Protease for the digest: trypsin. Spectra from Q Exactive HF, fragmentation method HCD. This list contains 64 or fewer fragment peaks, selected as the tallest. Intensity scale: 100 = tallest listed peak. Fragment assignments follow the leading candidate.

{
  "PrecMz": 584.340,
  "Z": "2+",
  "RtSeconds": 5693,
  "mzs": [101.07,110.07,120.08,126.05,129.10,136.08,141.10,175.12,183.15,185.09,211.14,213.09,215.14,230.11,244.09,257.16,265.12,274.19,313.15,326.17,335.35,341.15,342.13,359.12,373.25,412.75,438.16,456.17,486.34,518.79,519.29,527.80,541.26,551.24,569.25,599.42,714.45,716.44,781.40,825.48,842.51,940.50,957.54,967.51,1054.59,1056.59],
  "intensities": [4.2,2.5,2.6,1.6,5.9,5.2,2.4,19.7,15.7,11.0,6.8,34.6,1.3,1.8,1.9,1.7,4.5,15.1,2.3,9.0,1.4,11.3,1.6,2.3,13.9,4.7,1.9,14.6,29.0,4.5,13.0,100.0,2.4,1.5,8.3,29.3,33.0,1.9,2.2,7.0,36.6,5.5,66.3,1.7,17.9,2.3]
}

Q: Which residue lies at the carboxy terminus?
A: R = arginine.

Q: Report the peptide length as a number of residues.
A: A total of 10 residues.

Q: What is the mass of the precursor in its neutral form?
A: Neutral mass = 2 × (m/z − 1.00728) = 1166.665 Da.

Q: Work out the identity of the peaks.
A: 175.12: y(1) +R, 274.19: y(2) +V, 373.25: y(3) +V, 486.34: y(4) +L, 599.42: y(5) +I, 714.45: y(6) +D, 842.51: y(7) +Q, 957.54: y(8) +D, 1054.59: y(9) +P, 527.80: y(9)++, 211.14: b(2) +LP, 326.17: b(3) +D, 569.25: b(5) +QD, 257.16: y(2)-NH3, 825.48: y(7)-NH3, 412.75: y(7)-H2O++, 940.50: y(8)-NH3, 518.79: y(9)-H2O++, 519.29: y(9)-NH3++, 551.24: b(5)-H2O, 183.15: a(2), 541.26: a(5), 185.09: internal PD-CO, 213.09: internal PD, 244.09: internal DQ, 341.15: internal PDQ, 359.12: internal DQD, 456.17: internal PDQD, 101.07: Imm-Q

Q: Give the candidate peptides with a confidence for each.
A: LPDQDILVVR (99%)

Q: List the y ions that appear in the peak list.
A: y1, y2, y3, y4, y5, y6, y7, y8 and y9.

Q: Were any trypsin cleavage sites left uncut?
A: Missed sites: 0.